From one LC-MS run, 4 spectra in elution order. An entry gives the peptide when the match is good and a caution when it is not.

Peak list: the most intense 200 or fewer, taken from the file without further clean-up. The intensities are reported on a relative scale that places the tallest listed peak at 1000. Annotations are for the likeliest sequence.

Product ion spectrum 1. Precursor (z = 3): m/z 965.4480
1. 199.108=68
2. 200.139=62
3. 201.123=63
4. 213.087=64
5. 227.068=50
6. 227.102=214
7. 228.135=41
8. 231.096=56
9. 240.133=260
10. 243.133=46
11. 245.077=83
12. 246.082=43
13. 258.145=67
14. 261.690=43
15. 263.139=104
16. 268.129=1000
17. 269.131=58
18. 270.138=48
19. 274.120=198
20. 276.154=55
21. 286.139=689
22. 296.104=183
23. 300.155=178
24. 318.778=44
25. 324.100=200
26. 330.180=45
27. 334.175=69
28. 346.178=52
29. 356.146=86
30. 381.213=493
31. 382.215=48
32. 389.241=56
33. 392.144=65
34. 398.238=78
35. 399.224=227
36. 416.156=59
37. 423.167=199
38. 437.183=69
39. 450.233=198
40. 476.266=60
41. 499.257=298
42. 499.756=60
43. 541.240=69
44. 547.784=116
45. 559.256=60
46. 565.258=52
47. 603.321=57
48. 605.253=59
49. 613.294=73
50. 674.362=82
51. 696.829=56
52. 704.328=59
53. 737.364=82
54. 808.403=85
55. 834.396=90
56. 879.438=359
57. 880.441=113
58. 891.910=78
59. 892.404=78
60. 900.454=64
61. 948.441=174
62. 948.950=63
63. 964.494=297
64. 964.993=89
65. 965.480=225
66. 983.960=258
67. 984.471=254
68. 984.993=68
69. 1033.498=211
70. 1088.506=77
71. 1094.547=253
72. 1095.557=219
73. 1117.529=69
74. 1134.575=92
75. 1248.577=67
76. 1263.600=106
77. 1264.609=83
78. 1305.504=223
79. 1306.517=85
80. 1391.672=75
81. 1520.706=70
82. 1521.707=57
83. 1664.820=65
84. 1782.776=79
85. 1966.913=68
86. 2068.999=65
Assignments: -
Assignment: not identified

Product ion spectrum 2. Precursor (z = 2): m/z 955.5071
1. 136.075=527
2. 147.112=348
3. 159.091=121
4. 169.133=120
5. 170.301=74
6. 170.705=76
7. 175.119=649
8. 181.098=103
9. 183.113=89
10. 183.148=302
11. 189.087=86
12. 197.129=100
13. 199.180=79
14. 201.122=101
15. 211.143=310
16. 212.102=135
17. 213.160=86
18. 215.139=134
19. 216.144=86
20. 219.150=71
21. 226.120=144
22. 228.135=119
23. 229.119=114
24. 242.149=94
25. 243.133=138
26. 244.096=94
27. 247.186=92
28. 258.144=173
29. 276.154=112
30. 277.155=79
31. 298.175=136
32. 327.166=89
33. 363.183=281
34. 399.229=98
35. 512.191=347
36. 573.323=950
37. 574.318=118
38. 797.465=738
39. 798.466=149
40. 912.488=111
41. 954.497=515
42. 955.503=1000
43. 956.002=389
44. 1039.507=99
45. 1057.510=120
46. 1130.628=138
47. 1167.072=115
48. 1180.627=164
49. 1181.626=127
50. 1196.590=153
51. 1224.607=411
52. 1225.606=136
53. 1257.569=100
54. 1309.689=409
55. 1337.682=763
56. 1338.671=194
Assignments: -
Assignment: no reliable match

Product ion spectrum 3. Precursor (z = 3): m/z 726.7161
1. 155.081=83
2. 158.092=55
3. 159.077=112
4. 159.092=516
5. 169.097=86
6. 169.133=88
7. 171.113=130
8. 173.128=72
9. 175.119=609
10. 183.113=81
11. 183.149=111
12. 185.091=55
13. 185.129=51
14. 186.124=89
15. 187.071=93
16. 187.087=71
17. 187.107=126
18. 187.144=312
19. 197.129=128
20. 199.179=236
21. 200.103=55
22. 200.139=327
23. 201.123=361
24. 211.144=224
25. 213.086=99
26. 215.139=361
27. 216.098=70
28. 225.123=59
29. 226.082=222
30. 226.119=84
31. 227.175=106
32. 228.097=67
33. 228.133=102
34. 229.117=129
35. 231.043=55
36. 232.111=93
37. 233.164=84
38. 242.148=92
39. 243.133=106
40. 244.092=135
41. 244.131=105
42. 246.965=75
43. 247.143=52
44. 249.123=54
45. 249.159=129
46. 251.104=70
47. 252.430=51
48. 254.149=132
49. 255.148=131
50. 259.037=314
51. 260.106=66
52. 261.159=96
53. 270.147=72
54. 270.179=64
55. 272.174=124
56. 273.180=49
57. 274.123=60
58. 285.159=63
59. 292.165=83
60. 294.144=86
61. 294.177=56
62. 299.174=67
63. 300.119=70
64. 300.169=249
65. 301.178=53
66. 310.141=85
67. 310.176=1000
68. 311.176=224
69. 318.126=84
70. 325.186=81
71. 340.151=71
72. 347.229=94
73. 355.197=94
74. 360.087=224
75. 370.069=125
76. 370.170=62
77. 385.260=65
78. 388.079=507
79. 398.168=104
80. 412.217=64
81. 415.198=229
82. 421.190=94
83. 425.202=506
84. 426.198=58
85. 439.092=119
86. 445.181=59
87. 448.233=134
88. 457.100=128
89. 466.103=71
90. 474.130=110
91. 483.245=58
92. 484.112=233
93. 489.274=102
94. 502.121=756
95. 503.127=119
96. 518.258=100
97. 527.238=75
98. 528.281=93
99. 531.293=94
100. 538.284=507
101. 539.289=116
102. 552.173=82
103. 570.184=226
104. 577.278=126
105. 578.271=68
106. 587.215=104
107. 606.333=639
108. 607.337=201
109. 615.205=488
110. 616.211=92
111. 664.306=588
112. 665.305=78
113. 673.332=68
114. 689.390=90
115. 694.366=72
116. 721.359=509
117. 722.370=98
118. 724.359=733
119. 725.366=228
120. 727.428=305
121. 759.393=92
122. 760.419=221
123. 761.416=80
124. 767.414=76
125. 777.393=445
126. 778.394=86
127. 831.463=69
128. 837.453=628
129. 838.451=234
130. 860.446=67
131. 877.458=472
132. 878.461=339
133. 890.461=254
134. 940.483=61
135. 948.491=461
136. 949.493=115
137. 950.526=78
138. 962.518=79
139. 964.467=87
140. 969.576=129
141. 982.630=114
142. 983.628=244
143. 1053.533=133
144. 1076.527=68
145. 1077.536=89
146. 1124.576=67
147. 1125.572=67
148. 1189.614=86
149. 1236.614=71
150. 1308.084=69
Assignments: -
Assignment: unassigned

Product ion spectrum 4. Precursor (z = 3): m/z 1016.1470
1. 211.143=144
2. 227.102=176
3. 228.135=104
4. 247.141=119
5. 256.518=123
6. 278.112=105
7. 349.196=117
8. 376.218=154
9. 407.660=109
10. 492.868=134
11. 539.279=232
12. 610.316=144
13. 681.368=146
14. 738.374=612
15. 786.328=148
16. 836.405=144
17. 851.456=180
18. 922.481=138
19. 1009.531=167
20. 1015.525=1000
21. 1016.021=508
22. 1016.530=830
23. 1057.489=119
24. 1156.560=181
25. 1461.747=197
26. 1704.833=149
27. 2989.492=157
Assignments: 738.374 y8, 539.279 y5, 851.456 y9, 227.102 int PE, 1009.531 y11, 376.218 y4, 610.316 y6, 922.481 y10, 247.141 int VF
Assignment: SGPEYASFFAVMGASAAM[Oxidation]VFSALGAAYGTAK
ID confidence: low, 50%
Could also be: SGPEYASFFAVM[Oxidation]GASAAMVFSALGAAYGTAK [low, 40%]
These differ only in where the modification sits.

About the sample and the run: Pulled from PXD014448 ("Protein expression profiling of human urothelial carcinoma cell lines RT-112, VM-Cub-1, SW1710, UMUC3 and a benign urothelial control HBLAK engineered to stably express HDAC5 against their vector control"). Derived from Homo sapiens. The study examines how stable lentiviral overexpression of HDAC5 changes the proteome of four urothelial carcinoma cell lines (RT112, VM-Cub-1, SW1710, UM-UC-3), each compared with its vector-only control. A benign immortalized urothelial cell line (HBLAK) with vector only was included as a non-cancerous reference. Cells lysed in urea/thiourea/CHAPS buffer, proteins stacked in acrylamide gel, in-gel trypsin digestion; label-free LC-MS on Ultimate 3000 RSLC with 2 h gradient and Q Exactive Plus, data-dependent top10; MaxQuant LFQ. Conditions of this sample: strain: VM-CUB-1; material: cultured cells; genotype: empty vector control; health: urothelial carcinoma; medium: DMEM GlutaMAX with 10% fetal calf serum. The peptides come from proteins digested with trypsin. The technique used to fragment the peptides was HCD.